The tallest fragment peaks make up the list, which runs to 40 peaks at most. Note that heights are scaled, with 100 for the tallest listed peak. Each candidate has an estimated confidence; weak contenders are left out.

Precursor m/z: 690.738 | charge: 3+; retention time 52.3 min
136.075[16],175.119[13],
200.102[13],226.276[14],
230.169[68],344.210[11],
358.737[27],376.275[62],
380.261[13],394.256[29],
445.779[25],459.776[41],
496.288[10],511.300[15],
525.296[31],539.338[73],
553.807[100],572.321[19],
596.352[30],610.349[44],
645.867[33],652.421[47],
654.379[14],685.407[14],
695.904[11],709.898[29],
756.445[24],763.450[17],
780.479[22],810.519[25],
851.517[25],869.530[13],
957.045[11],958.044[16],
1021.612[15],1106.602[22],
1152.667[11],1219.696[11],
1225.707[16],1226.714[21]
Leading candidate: [TMT6plex]-K[TMT6plex]EAMMGLAQLYK[TMT6plex]
Posterior probability: 0.50
Runners-up: [TMT6plex]-K[TMT6plex]EAMMGLAQIYK[TMT6plex] [0.50]
The sequence fits with Ile and with Leu.
Measured neutral mass: 2069.192 Da
Ion assignments under the best match:
ion	m/z
b6++	553.81
y2+	539.34
tag ion	230.17
y1+	376.28
y3+	652.42
b7++	610.35
b4++	459.78
b8++	645.87
b5++	525.30
b3++	394.26
b9++	709.90
b2++	358.74
y5+	851.52
y4+	780.48
b6+	1106.60
y4-NH3+	763.45
Y immonium	136.08
y7+	1021.61
internal AQ	200.10
y8+	1152.67
b7+	1219.70

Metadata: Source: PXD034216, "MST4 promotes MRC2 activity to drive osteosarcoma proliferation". The material is from Homo sapiens. Conditions of this sample: strain: SaOS-2; material: osteosarcoma cells; tmt mix: MST4 overexpression and empty vector control, three replicates each. Protein digestion was performed with trypsin. Setup: Orbitrap Fusion, HCD.